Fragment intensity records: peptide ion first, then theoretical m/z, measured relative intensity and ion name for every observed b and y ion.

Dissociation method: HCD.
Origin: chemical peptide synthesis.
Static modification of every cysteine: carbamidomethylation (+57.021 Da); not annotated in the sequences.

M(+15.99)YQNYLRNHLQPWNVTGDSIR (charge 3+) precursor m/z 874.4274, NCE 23
375.235 14 y3+
439.165 4 b3+
572.791 26 y10++
618.783 15 b9++
648.331 9 y6+
675.325 29 b10++
739.354 100 b11++
747.400 5 y7+
761.892 5 y13++
861.442 10 y8+
880.920 5 b13++
987.476 6 b15++
1092.059 5 y18++
1124.024 7 b18++
1144.575 55 y10+
1272.633 12 y11+
1349.642 4 b10+
1477.700 6 b11+

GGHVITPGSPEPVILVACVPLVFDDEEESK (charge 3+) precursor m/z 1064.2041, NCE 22
234.145 2 y2+
351.178 2 b4+
464.262 4 b5+
565.309 11 b6+
614.820 9 b13++
654.304 22 y11++
662.362 3 b7+
671.362 23 b14++
703.838 4 y12++
727.904 33 b15++
777.438 36 b16++
806.416 4 b9+
812.956 23 b17++
892.972 15 b18++
942.506 17 b19++
998.395 15 y8+
1032.511 6 b11+
1047.574 2 b21++
1080.051 2 y19++
1097.109 5 b22++
1210.547 3 y10+
1228.632 6 b13+
1307.600 100 y11+
1313.651 3 y24++
1341.716 4 b14+
1406.669 10 y12+
1454.800 4 b15+
1553.869 4 b16+
1566.699 17 y13+
1624.906 4 b17+
1637.736 12 y14+
1736.805 5 y15+
1849.889 2 y16+
1884.005 4 b19+

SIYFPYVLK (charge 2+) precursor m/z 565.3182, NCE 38
147.113 18 y1+
201.123 41 b2+
260.197 28 y2+
310.194 4 y5++
359.265 32 y3+
364.187 7 b3+
383.729 1 y6++
522.329 12 y4+
619.381 100 y5+
766.450 26 y6+
929.513 19 y7+

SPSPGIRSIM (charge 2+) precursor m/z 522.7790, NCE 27
150.058 23 y1+
185.092 39 b2+
263.142 23 y2+
272.124 23 b3+
387.221 45 y7++
430.737 36 y8++
448.253 13 b9++
479.263 26 y9++
506.276 11 y4+
619.360 4 y5+
676.381 16 y6+
695.383 10 b7+
773.434 100 y7+
860.466 46 y8+
895.500 12 b9+

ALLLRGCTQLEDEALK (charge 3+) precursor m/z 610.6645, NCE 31
147.113 13 y1+
185.128 29 b2+
260.197 11 y2+
298.213 7 b3+
331.234 7 y3+
460.277 9 y4+
575.304 11 y5+
704.346 25 y6+
710.348 10 y12++
766.891 38 y13++
784.450 3 b7+
817.430 29 y7+
823.433 100 y14++
879.975 6 y15++
885.497 7 b8+
945.489 3 y8+
1013.556 10 b9+
1046.536 2 y9+

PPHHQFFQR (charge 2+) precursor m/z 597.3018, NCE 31
175.119 6 y1+
195.113 2 b2+
235.119 13 b4++
303.178 1 y2+
332.172 2 b3+
431.720 16 y6++
450.246 2 y3+
469.231 4 b4+
500.249 39 y7++
548.775 29 y8++
597.314 100 y4+
725.373 20 y5+
744.358 2 b6+
862.432 31 y6+
891.426 2 b7+
999.491 13 y7+
1096.544 8 y8+

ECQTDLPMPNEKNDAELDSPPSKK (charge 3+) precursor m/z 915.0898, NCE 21
290.081 11 b2+
418.139 4 b3+
556.345 5 y5+
634.214 10 b5+
643.377 13 y6+
714.870 3 y13++
747.298 21 b6+
758.404 10 y7+
836.851 7 b14++
871.488 5 y8+
884.939 32 y16++
936.891 6 b16++
950.459 5 y17++
975.391 6 b8+
998.986 100 y18++
1050.946 10 b18++
1055.528 22 y19++
1071.568 8 y10+
1113.041 21 y20++
1163.565 23 y21++
1227.594 20 y22++

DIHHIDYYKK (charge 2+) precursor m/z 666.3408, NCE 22
147.113 24 y1+
275.208 12 y2+
366.177 47 b3+
503.236 20 b4+
552.285 100 y8++
593.288 21 b9++
601.334 29 y4+
608.827 59 y9++
616.320 16 b5+
716.361 16 y5+
731.347 31 b6+
829.445 25 y6+
894.410 8 b7+
966.504 42 y7+
1057.474 27 b8+
1103.563 7 y8+
1185.569 26 b9+

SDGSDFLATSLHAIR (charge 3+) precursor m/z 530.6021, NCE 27
175.119 14 y1+
203.066 52 b2+
260.088 21 b3+
347.120 7 b4+
348.711 5 y6++
359.240 11 y3+
399.235 16 y7++
434.754 34 y8++
491.296 35 y9++
496.299 17 y4+
564.830 22 y10++
609.383 7 y5+
622.343 36 y11++
665.859 12 y12++
694.370 100 y13++
696.415 19 y6+
751.884 16 y14++
797.463 26 y7+
868.500 42 y8+
981.584 16 y9+

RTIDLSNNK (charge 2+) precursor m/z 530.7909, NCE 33
147.113 22 y1+
243.637 1 b4++
258.156 3 b2+
261.156 20 y2+
343.695 1 b6++
371.240 12 b3+
375.199 8 y3+
400.717 1 b7++
457.738 1 b8++
462.231 8 y4+
486.267 100 b4+
575.315 15 y5+
599.351 43 b5+
686.383 36 b6+
690.342 3 y6+
800.426 54 b7+
803.426 1 y7+
904.473 3 y8+
914.469 22 b8+

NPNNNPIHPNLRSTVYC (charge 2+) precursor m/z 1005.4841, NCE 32
179.048 8 y1+
212.103 7 b2+
326.146 7 b3+
342.112 10 y2+
440.189 8 b4+
554.232 12 b5+
623.803 7 y10++
728.872 7 y12++
785.398 8 b14++
842.915 6 y14++
898.445 9 y7+
899.936 7 y15++
901.427 14 b8+
948.463 15 y16++
1109.541 100 y9+
1246.600 40 y10+
1456.737 29 y12+

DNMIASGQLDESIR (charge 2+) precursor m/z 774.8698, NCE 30
175.119 6 y1+
230.077 100 b2+
288.203 2 y2+
361.118 67 b3+
375.235 7 y3+
474.202 11 b4+
502.754 1 y9++
504.278 12 y4+
538.273 1 y10++
545.239 4 b5+
594.815 1 y11++
619.305 9 y5+
632.271 1 b6+
660.335 1 y12++
689.292 1 b7+
732.389 9 y6+
817.351 1 b8+
860.447 5 y7+
917.469 24 y8+
930.435 1 b9+
1004.501 45 y9+
1075.538 83 y10+
1188.622 18 y11+
1319.662 2 y12+

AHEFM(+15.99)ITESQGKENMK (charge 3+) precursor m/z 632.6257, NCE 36
147.113 16 y1+
209.103 100 b2+
278.153 4 y2+
316.628 4 b5++
338.146 51 b3+
392.196 5 y3+
423.694 4 b7++
461.227 4 y8++
485.214 28 b4+
521.239 5 y4+
632.814 5 y11++
706.355 23 y6+
745.334 5 b6+
779.866 5 y13++
921.446 18 y8+
1151.536 14 y10+

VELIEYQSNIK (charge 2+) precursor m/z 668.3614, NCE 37
147.113 6 y1+
229.118 100 b2+
260.197 5 y2+
342.202 20 b3+
374.240 8 y3+
376.701 1 y6++
455.286 1 b4+
461.272 20 y4+
554.306 1 y9++
584.329 1 b5+
589.330 6 y5+
752.394 13 y6+
881.436 17 y7+
994.520 7 y8+
1107.604 4 y9+
1236.647 1 y10+